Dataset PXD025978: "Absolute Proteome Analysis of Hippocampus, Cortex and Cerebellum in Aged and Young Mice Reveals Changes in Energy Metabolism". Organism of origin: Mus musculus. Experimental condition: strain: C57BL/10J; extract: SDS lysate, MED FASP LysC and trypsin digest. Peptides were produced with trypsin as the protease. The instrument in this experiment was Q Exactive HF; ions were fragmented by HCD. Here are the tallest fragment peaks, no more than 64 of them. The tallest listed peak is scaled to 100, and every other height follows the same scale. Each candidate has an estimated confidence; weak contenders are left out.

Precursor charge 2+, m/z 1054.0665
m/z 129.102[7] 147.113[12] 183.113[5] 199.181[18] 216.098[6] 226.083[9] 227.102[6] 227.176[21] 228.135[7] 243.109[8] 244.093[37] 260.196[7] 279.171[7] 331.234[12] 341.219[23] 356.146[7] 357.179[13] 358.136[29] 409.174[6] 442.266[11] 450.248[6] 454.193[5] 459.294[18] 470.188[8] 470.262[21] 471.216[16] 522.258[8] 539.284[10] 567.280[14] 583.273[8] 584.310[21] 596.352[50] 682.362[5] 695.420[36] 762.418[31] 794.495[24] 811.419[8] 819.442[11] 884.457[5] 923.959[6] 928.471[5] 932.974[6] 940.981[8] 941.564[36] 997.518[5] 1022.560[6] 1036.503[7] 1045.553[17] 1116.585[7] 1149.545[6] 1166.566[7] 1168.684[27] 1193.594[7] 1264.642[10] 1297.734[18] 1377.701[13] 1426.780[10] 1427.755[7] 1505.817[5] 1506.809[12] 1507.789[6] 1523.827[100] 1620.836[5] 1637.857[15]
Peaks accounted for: y1 +K = 147.11, y2 +I = 260.20, y3 +A = 331.23, y4 +Q = 459.29, y5 +H = 596.35, y6 +V = 695.42, y7 +V = 794.50, y8 +F = 941.56, y10 +NL = 1168.68, y11 +E = 1297.73, y12 +E = 1426.78, y13 +P = 1523.83, y13++ = 762.42, y14 +N = 1637.86, y14++ = 819.44, y16++ +NE = 940.98, y17++ +L = 997.52, b2 +IL = 227.18, b3 +N = 341.22, b4 +E = 470.26, b5 +N = 584.31, b10 = 1166.57, y1-H2O = 129.10, y4-NH3 = 442.27, y13-H2O = 1505.82, y13-NH3 = 1506.81, y14-NH3 = 1620.84, b5-NH3 = 567.28, b10-NH3 = 1149.55, a2 = 199.18, parent-NH3++ = 1045.55, int(NE-CO) = 216.10, int(NE-H2O) = 226.08, int(PE) = 227.10, int(LN) = 228.14, int(NE) = 244.09, int(PEE) = 356.15, int(LNE) = 357.18, int(NEN) = 358.14, int(HQAI) = 450.25, int(ENPE) = 470.19, int(PEENL) = 583.27
Interpretation: ILNENPEENLFVVHQAIK
Est. probability: 0.99
Could also be: -
Formula: C95H151N25O29 | Error: +3.6 ppm | Cleavages seen: 16 of 17 | Protein's organism: Mus musculus